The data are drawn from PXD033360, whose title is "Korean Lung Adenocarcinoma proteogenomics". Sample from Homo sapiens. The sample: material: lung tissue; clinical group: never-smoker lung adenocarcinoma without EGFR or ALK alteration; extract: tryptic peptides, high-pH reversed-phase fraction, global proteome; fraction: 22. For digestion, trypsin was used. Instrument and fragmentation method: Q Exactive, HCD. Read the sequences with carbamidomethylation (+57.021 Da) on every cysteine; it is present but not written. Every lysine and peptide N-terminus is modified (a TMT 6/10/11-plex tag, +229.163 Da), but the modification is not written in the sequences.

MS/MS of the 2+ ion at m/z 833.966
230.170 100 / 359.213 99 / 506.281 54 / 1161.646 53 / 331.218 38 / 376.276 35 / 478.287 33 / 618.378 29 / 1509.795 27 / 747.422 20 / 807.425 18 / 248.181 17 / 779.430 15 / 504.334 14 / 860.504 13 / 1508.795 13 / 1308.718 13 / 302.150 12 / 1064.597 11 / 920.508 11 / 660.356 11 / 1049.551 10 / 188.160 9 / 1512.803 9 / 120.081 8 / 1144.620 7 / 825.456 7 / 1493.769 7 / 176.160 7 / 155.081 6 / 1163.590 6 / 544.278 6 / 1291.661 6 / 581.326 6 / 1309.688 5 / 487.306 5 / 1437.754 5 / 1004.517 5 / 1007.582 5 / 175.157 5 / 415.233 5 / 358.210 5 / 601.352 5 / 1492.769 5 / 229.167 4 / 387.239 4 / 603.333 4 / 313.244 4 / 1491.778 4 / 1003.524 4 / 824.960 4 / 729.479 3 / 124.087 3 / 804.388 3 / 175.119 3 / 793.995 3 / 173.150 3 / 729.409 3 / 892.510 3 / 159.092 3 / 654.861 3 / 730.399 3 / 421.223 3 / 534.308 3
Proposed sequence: EFPGFLENQK
Certainty: 99%
Next best: nothing close
Chemical formula: C72[13C]8H121N15[15N]2O21
Monoisotopic mass: 1665.9132 Da
Intensity explained: 80%
Backbone bonds with an ion: 9 of 9
Protein's organism: Homo sapiens
Precursor neutral mass: 1665.917 Da
Peak annotations:
ion	m/z
imm. F	120.081
internal PG	155.081
tag ion	230.170
internal FPG	302.150
a1+	331.218
b1+	359.213
y1+	376.276
internal PGFL	415.233
a2+	478.287
y2-NH3+	487.306
y2+	504.334
b2+	506.281
internal PGFLE	544.278
y8++	581.326
y3-NH3+	601.352
b3+	603.333
y3+	618.378
y9++	654.861
b4+	660.356
y4-H2O+	729.409
y4-NH3+	730.399
y4+	747.422
a5+	779.430
b5+	807.425
precursor-H2O++	824.960
precursor-NH3++	825.456
y5+	860.504
a6+	892.510
b6+	920.508
y6+	1007.582
b7+	1049.551
y7+	1064.597
y8-NH3+	1144.620
y8+	1161.646
b8+	1163.590
b9+	1291.661
y9+	1308.718